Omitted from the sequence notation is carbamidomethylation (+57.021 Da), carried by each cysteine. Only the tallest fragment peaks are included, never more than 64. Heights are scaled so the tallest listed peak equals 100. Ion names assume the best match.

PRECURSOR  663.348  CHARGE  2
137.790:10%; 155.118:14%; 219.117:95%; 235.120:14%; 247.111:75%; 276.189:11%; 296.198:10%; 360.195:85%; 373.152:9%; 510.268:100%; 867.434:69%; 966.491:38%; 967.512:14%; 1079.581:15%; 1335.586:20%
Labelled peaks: y4 = 510.268, a2 = 219.117, b3 = 360.195, b2 = 247.111, y9 = 867.434, y10 = 966.491, y11 = 1079.581, internal-PH = 235.120, b3-CH4SO = 296.198
Possible identities:
* M[+15.9949]VLVGSGGVPHEK [90%]
Mods: oxidation on M1
Share of listed intensity explained: 87%
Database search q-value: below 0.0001
Protein match: mitochondrial processing peptidase (BJF96_g809, A0A2J8CFV5)
Neutral mass: 1324.681 Da

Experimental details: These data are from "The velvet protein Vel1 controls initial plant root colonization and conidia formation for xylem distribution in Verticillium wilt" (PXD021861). Species: Verticillium dahliae JR2. The sample: strain: JR2; material: mycelium; medium: potato dextrose medium; time: 72 h growth; extract: GFP-Trap affinity pull-down. Digestion: trypsin. Analysis was carried out on Q Exactive HF. Note that fragments of known charge are reported as if singly charged.